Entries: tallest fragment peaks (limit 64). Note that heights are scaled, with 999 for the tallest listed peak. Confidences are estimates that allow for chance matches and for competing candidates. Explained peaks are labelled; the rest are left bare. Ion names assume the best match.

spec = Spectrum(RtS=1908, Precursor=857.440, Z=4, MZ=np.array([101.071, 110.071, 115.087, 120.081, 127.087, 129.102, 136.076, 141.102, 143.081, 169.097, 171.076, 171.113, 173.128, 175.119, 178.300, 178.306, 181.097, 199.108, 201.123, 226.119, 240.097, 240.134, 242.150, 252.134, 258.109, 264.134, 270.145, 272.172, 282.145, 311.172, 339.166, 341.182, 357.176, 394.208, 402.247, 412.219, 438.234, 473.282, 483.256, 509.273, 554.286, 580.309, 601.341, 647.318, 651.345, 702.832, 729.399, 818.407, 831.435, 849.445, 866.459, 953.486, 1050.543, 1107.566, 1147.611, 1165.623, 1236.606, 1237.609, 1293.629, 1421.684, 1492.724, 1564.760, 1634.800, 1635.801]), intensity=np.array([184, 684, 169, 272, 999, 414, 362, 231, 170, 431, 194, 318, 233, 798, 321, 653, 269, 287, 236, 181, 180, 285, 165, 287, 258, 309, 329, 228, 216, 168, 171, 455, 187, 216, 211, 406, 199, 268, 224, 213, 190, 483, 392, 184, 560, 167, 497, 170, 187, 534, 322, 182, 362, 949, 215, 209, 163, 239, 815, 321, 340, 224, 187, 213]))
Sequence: no reliable match

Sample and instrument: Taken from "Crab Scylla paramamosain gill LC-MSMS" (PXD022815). Organism(s): Scylla paramamosain. The proteins had been digested by trypsin. MS/MS on Orbitrap Fusion Lumos, fragmentation by HCD.